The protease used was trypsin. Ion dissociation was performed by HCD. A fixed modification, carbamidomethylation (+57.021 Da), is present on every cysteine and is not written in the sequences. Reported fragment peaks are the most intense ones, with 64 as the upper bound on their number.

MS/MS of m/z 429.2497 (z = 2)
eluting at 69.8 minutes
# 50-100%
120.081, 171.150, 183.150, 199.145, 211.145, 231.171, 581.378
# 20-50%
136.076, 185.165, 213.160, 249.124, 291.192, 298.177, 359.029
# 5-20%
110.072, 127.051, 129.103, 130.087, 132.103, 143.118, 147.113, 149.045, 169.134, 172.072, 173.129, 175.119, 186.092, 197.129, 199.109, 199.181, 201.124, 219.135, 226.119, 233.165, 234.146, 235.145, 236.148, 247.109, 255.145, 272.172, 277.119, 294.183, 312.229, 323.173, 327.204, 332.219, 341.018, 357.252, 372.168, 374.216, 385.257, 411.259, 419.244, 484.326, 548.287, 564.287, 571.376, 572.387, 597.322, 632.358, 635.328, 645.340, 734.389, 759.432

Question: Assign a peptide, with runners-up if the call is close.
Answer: FEPVIPR - secure

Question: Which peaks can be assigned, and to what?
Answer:
* 120.081 = Imm-F
* 175.119 = y1
* 249.124 = a2
* 255.145 = y2-17
* 272.172 = y2
* 277.119 = b2
* 291.192 = y5^2+
* 385.257 = y3
* 484.326 = y4
* 581.378 = y5

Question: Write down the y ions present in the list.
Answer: y1, y2, y3, y4 and y5.

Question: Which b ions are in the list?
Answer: b2.

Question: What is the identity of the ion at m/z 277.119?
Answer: For m/z 277.119, the assignment is b2: the first 2 residues (FE), charge 1+.